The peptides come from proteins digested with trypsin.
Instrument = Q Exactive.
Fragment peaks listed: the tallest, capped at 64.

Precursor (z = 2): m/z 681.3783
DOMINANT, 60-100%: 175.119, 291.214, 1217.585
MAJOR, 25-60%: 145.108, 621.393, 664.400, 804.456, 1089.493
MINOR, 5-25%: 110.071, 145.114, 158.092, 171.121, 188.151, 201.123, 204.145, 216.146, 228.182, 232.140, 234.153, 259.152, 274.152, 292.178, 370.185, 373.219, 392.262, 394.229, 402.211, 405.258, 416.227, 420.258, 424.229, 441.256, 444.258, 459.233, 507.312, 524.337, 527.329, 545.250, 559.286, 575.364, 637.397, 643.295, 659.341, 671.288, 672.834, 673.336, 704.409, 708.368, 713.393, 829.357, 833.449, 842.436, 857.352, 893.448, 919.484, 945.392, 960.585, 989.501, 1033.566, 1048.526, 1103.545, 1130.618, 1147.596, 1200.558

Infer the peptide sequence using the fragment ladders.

The precursor at m/z 681.3783 with charge 2+ has a neutral mass of 1360.742 Da.

y ions: C-terminus first, starting mass water plus a proton (19.018):
y1 291.214: +272.196 = K(+144.10)
y2 405.258: +114.044 = N
y4 575.364: +170.106 = a gap that fits A + V, or G + L/I (order open)
y5 704.409: +129.045 = E
y6 833.449: +129.040 = E
y8 1033.566: +200.117 = a gap that fits L/I + S, or T + V (order open)
y9 1130.618: +97.052 = P
Step from the last y ion to MH+: 231.13 = S with the terminal +144.10

b series from the N-terminal end, starting value H+ (1.007):
b1 232.140: +231.133 = S with the terminal +144.10
b3 416.227: +184.087 = a gap that fits P + S (order open)

The complement of y 1033.566 lies 87.04 from b 416.227: S
The complement of y 833.449 lies 113.08 from b 416.227: L/I

That gives (+144.10)-SPSLEE<170.106>NK(+144.10); these steps do not settle the rest. Read L as L or I.

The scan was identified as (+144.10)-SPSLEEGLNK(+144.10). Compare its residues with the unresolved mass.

Gap 170.106 -> GL (170.106)
Its calculated mass is 1360.744 Da, and the precursor gives 1360.742.

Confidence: very high
Marked peaks:
y1: 291.214
y2: 405.258
y4: 575.364
y5: 704.409
y6: 833.449
y8: 1033.566
y9: 1130.618
b1: 232.140
b3: 416.227
a1: 204.145
cleaved tag: 145.108